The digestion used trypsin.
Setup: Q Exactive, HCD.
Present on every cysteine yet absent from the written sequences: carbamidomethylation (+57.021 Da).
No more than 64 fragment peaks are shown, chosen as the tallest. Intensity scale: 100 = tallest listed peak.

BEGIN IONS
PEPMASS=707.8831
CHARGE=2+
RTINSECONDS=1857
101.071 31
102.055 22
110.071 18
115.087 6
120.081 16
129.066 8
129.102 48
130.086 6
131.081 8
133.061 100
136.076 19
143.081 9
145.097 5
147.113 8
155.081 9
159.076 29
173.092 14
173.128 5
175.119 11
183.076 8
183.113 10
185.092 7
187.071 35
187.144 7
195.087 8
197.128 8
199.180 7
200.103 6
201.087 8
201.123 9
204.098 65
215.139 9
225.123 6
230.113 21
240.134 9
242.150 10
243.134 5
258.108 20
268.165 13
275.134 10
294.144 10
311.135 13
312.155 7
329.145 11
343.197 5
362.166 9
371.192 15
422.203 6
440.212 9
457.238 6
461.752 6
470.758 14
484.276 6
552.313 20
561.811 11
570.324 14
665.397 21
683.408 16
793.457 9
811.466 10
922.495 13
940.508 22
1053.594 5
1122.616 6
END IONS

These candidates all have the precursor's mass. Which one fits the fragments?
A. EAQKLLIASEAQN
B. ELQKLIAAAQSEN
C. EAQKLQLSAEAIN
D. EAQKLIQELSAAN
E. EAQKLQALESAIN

Chosen: D (EAQKLIQELSAAN). Counting the matched b and y ions gives 6 for A, 3 for B, 6 for C, 13 for D and 5 for E.

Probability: 99%
Marked peaks:
* 101.071 = immonium Q
* 102.055 = a1
* 115.087 = int. AA-CO
* 131.081 = int. SA-CO
* 133.061 = y1
* 143.081 = int. AA
* 159.076 = int. SA
* 173.092 = a2
* 173.128 = int. LS-CO
* 183.076 = b2-H2O
* 183.113 = int. LS-H2O
* 187.071 = y2-NH3
* 200.103 = int. AQ
* 201.087 = b2
* 201.123 = int. LS
* 204.098 = y2
* 215.139 = int. EL-CO
* 225.123 = int. EL-H2O
* 230.113 = int. SAA
* 242.150 = int. IQ
* 243.134 = int. EL
* 258.108 = y3-NH3
* 275.134 = y3
* 311.135 = b3-H2O
* 329.145 = b3
* 343.197 = int. LSAA
* 362.166 = y4
* 371.192 = int. IQE
* 440.212 = b4-NH3
* 457.238 = b4
* 461.752 = b8-H2O++
* 470.758 = b8++
* 484.276 = int. LIQE
* 552.313 = b5-H2O
* 561.811 = b10-H2O++
* 570.324 = b5
* 665.397 = b6-H2O
* 683.408 = b6
* 793.457 = b7-H2O
* 811.466 = b7
* 922.495 = b8-H2O
* 940.508 = b8
* 1053.594 = b9
* 1122.616 = b10-H2O